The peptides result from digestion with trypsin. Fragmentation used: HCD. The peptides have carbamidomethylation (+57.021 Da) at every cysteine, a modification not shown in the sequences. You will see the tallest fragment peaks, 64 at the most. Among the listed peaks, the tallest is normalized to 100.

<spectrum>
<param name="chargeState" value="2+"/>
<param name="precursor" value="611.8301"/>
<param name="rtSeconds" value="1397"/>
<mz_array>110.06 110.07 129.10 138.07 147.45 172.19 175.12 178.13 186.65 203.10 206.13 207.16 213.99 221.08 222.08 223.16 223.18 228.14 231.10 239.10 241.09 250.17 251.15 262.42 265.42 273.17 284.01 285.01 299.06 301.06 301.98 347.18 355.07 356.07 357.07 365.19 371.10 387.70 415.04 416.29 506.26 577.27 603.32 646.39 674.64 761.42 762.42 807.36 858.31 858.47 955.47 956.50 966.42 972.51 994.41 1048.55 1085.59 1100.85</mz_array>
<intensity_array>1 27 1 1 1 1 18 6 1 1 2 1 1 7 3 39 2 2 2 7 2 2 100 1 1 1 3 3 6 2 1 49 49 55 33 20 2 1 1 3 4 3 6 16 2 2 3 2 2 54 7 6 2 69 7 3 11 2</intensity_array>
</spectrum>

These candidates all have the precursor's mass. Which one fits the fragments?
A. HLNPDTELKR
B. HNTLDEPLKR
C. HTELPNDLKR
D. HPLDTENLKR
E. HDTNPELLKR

A, HLNPDTELKR. b and y ions matched in the spectrum: 10 for A, 5 for B, 5 for C, 5 for D and 5 for E.

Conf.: very high, 99%
Annotation:
m/z 175.12: y1
m/z 416.29: y3
m/z 646.39: y5
m/z 858.47: y7
m/z 972.51: y8
m/z 1085.59: y9
m/z 251.15: b2
m/z 365.19: b3
m/z 577.27: b5
m/z 807.36: b7
m/z 347.18: b3-H2O
m/z 223.16: a2
m/z 203.10: int(TE-CO)
m/z 228.14: int(LN)
m/z 231.10: int(TE)
m/z 110.07: H immonium